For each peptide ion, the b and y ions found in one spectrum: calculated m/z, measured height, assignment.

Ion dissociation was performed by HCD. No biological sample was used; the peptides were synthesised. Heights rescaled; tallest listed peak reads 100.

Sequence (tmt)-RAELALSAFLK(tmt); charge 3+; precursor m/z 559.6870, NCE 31
- 245.184 (3) y2++
- 293.679 (13) b3++
- 318.718 (13) y3++
- 350.221 (8) b4++
- 354.236 (2) y4++
- 376.276 (89) y1
- 385.740 (35) b5++
- 397.752 (2) y5++
- 442.282 (64) b6++
- 485.798 (80) b7++
- 489.360 (100) y2
- 521.316 (99) b8++
- 586.351 (3) b3
- 594.851 (64) b9++
- 636.428 (78) y3
- 651.393 (24) b10++
- 699.435 (3) b4
- 707.465 (36) y4
- 770.472 (20) b5
- 794.497 (47) y5
- 883.556 (18) b6
- 907.581 (7) y6
- 970.588 (13) b7
- 978.619 (3) y7
- 1041.625 (26) b8
- 1091.703 (3) y8
- 1188.694 (8) b9

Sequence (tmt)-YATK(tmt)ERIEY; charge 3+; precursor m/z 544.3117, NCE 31
- 182.081 (29) y1
- 311.124 (4) y2
- 393.234 (19) b1
- 461.792 (75) b4++
- 464.271 (17) b2
- 526.313 (100) b5++
- 533.808 (10) y6++
- 565.318 (12) b3
- 580.309 (40) y4
- 584.332 (17) y7++
- 604.364 (6) b6++
- 619.851 (63) y8++

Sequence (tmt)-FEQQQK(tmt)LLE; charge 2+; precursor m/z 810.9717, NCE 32
- 377.239 (13) b1
- 506.281 (22) b2
- 624.361 (64) b6++
- 634.340 (14) b3
- 680.903 (100) b7++
- 731.486 (12) y4
- 737.445 (91) b8++
- 762.398 (16) b4
- 859.545 (15) y5
- 890.457 (18) b5
- 987.604 (12) y6
- 1115.662 (17) y7
- 1244.705 (25) y8

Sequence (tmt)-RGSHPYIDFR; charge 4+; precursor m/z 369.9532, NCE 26
- 175.119 (10) y1
- 222.150 (1) b2++
- 223.133 (6) b4+++
- 265.666 (6) b3++
- 309.838 (1) b6+++
- 322.187 (76) y2
- 334.195 (100) b4++
- 382.722 (10) b5++
- 385.875 (3) b8+++
- 405.711 (18) y6++
- 437.214 (22) y3
- 464.254 (18) b6++
- 530.325 (9) b3
- 550.298 (33) y4
- 578.309 (2) b8++
- 667.384 (3) b4
- 713.362 (30) y5
- 810.414 (4) y6

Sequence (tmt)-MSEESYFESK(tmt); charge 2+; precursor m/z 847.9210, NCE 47
- 361.211 (100) b1
- 376.276 (40) y1
- 448.243 (61) b2
- 463.308 (45) y2
- 577.285 (62) b3
- 592.350 (15) y3
- 706.328 (63) b4
- 739.419 (9) y4
- 793.360 (44) b5
- 956.423 (10) b6
- 989.514 (3) y6
- 1103.492 (3) b7

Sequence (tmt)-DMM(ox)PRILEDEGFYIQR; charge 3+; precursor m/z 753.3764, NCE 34
- 175.119 (100) y1
- 303.178 (14) y2
- 345.197 (63) b1
- 416.262 (12) y3
- 438.717 (16) b5++
- 476.238 (19) b2
- 495.259 (4) b6++
- 579.325 (12) y4
- 616.322 (14) b8++
- 623.273 (34) b3
- 673.836 (48) b9++
- 738.357 (17) b10++
- 766.868 (27) b11++
- 783.415 (53) y6
- 818.428 (33) y13++
- 840.402 (31) b12++
- 876.427 (11) b5
- 912.457 (80) y7
- 921.934 (18) b13++
- 957.466 (13) y15++
- 978.476 (4) b14++
- 1027.484 (29) y8
- 1042.505 (10) b15++
- 1156.527 (18) y9
- 1269.611 (11) y10
- 1382.695 (7) y11

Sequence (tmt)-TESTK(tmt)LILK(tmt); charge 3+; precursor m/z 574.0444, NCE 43
- 331.218 (26) b1
- 376.276 (100) y1
- 460.260 (33) b2
- 489.360 (68) y2
- 503.303 (49) b5++
- 536.897 (8) y5++
- 547.292 (14) b3
- 559.845 (58) b6++
- 587.420 (7) y6++
- 616.387 (40) b7++
- 630.936 (22) y7++
- 648.340 (10) b4
- 672.929 (16) b8++
- 695.458 (17) y8++
- 715.528 (27) y4
- 1005.598 (4) b5
- 1118.682 (5) b6

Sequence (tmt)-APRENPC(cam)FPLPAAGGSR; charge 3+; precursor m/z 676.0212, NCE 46
- 175.119 (45) y1
- 262.151 (4) y2
- 277.684 (17) b3++
- 301.207 (62) b1
- 308.164 (7) y7++
- 319.172 (5) y3
- 342.206 (7) b4++
- 376.194 (16) y4
- 398.260 (3) b2
- 399.227 (23) b5++
- 447.231 (25) y5
- 447.753 (14) b6++
- 518.268 (27) y6
- 527.769 (56) b7++
- 601.303 (34) b8++
- 615.321 (100) y7
- 649.829 (19) b9++
- 683.404 (7) b4
- 706.371 (11) b10++
- 728.405 (13) y8
- 790.416 (2) b12++
- 797.447 (8) b5
- 825.458 (53) y9
- 894.500 (2) b6
- 972.526 (10) y10
- 1054.530 (4) b7
- 1132.557 (4) y11
- 1201.599 (3) b8
- 1229.609 (9) y12

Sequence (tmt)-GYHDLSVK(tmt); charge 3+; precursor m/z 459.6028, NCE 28
- 294.161 (16) b3++
- 351.674 (100) b4++
- 376.276 (46) y1
- 408.216 (23) b5++
- 450.255 (10) b2
- 451.732 (20) b6++
- 475.344 (28) y2
- 562.376 (46) y3
- 587.314 (6) b3
- 675.460 (10) y4
- 702.341 (6) b4
- 790.487 (5) y5

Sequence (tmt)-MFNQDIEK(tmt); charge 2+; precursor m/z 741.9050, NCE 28
- 361.211 (89) b1
- 376.276 (82) y1
- 505.318 (36) y2
- 508.279 (34) b2
- 618.402 (100) y3
- 622.322 (22) b3
- 750.381 (15) b4
- 861.488 (10) y5
- 865.408 (63) b5
- 975.531 (15) y6
- 978.492 (9) b6
- 1107.534 (15) b7
- 1122.599 (22) y7

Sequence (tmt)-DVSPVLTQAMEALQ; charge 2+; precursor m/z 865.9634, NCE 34
- 147.076 (48) y1
- 260.160 (31) y2
- 345.197 (11) b1
- 444.266 (11) b2
- 531.298 (36) b3
- 727.419 (100) b5
- 840.503 (89) b6
- 941.551 (34) b7
- 1069.609 (28) b8
- 1140.646 (36) b9
- 1271.687 (8) b10
- 1400.729 (11) b11
- 1471.766 (6) b12

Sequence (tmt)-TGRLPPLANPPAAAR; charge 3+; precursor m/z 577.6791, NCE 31
- 175.119 (44) y1
- 243.145 (5) y5++
- 246.156 (1) y2
- 272.674 (28) b3++
- 291.672 (37) y6++
- 317.193 (2) y3
- 329.216 (14) b4++
- 331.218 (3) b1
- 348.693 (1) y7++
- 377.742 (8) b5++
- 388.239 (3) b2
- 426.269 (10) b6++
- 482.811 (17) b7++
- 485.283 (27) y5
- 489.280 (3) y10++
- 518.329 (27) b8++
- 537.806 (25) y11++
- 544.340 (5) b3
- 575.351 (100) b9++
- 582.336 (69) y6
- 623.877 (15) b10++
- 657.424 (4) b4
- 672.399 (3) y13++
- 696.379 (26) y7
- 700.910 (5) y14++
- 707.922 (34) b12++
- 743.441 (42) b13++
- 767.416 (24) y8
- 778.959 (40) b14++
- 880.500 (8) y9
- 964.614 (4) b7
- 977.553 (14) y10
- 1035.651 (7) b8
- 1074.605 (22) y11
- 1149.694 (20) b9
- 1187.690 (5) y12